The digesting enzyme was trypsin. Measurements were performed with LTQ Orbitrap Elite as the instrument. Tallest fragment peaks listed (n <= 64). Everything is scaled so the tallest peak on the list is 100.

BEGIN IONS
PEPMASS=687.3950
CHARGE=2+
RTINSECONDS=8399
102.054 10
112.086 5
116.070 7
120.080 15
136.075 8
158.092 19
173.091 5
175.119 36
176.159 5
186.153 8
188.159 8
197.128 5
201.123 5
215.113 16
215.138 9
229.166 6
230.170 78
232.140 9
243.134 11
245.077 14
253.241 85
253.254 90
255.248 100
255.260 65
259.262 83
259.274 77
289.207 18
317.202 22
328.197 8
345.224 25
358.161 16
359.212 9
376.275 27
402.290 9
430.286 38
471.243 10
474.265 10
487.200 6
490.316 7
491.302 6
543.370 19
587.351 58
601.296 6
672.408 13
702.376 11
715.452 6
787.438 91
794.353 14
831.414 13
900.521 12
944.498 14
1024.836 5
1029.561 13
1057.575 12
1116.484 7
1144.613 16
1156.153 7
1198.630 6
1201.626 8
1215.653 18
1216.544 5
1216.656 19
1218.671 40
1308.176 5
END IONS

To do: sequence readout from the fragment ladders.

The precursor, m/z 687.3950 with charge state 2+, has neutral mass 1372.775 Da.

Take water plus a proton (19.018) as the start and read the y series from the C-terminus:
y1 175.119: +156.101 = R
y2 232.140: +57.021 = G
y3 345.224: +113.084 = L/I
y4 474.265: +129.041 = E
y5 587.351: +113.086 = L/I
y6 702.376: +115.025 = D
y7 831.414: +129.038 = E
y8 944.498: +113.084 = L/I
y9 1057.575: +113.077 = L/I
MH+ - last y ion: 316.21 = S with the terminal +229.16

The b series goes from the N-terminus, and its starting value is a proton (1.007):
b1 317.202: +316.195 = S with the terminal +229.16
b2 430.286: +113.084 = L/I
b3 543.370: +113.084 = L/I
b4 672.408: +129.038 = E
b5 787.438: +115.030 = D
b6 900.521: +113.083 = L/I
b7 1029.561: +129.040 = E
Last b ion to MH+ minus water: 326.21 = a gap, not read here

Assigned peptide (tmt)-SLIEDIELGR, theoretical mass 1372.776 Da. Note that the steps do not separate L from I.

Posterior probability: 99%
Peak assignments: 102.054 imm(E) | 112.086 imm(R-NH3) | 158.092 y1-NH3 | 175.119 y1 | 215.113 y2-NH3 | 230.170 whole tag | 232.140 y2 | 289.207 a1 | 317.202 b1 | 328.197 y3-NH3 | 345.224 y3 | 358.161 int IED | 402.290 a2 | 430.286 b2 | 471.243 int LIED | 474.265 y4 | 487.200 int EDIE | 543.370 b3 | 587.351 y5 | 672.408 b4 | 702.376 y6 | 787.438 b5 | 831.414 y7 | 900.521 b6 | 944.498 y8 | 1029.561 b7 | 1057.575 y9